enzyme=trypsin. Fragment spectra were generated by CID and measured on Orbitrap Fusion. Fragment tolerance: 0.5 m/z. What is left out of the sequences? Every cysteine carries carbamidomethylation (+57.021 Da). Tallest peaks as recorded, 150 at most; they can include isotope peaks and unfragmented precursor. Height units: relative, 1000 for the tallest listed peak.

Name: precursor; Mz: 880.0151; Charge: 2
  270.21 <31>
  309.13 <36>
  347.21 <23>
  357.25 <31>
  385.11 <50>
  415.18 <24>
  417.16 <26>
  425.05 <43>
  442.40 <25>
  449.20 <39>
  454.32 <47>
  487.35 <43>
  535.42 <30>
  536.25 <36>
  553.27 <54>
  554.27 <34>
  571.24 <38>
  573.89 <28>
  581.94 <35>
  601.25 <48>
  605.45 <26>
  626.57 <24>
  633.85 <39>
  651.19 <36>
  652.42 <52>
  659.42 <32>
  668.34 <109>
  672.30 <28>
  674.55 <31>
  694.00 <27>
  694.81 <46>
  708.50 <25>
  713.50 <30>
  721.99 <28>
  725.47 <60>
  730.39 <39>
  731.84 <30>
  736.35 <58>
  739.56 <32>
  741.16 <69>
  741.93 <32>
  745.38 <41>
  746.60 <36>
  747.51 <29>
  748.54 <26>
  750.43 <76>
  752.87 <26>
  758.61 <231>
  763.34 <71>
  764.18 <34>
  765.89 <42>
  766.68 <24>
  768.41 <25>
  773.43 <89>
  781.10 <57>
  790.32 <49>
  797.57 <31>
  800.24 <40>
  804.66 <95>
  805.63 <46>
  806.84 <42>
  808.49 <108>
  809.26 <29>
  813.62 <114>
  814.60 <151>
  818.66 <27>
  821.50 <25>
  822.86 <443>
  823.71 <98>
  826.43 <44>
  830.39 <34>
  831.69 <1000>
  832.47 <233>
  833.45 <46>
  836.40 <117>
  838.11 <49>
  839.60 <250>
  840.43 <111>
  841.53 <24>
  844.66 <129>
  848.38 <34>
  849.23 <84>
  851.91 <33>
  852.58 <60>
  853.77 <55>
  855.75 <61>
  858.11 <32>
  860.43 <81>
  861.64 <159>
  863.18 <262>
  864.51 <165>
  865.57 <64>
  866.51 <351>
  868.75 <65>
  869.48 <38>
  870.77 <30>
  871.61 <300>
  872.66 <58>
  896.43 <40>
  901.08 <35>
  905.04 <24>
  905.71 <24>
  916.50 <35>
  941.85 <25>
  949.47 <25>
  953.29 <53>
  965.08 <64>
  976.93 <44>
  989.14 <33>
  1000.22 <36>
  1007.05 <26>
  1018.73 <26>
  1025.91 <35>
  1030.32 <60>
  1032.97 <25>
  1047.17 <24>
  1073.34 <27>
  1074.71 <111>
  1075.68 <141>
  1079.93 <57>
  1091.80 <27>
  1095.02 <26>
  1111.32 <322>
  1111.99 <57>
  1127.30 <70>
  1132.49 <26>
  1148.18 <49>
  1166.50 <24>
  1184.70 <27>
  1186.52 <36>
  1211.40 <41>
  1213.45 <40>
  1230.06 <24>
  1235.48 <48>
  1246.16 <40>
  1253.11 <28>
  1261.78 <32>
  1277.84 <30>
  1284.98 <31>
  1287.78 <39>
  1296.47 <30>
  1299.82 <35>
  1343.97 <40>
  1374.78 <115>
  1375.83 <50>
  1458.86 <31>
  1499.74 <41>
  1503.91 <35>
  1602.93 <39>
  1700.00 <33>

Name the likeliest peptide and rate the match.
1) RVEINLRPLPGAAQQP (confidence 99%)

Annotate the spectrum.
822.86	b15^2+
758.61	b14^2+
864.51	b7-NH3
1374.78	y13
813.62	b15-H2O^2+
1074.71	b9-NH3
668.34	y7
860.43	y9-H2O
865.57	b7-NH3 isotope
725.47	b6
385.11	b3
1375.83	y13 isotope
1602.93	y15
571.24	y6
1299.82	b12-NH3
1503.91	y14
1261.78	y12
357.25	a3
1091.80	b9
708.50	b6-NH3

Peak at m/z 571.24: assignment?
It is y6 at m/z 571.24: the last 6 residues (GAAQQP), charge 1+.

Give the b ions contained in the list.
b3, b6, b9, b14 and b15.

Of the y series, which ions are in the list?
y6, y7, y12, y13, y14 and y15.

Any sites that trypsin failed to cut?
Yes, 1: after R1.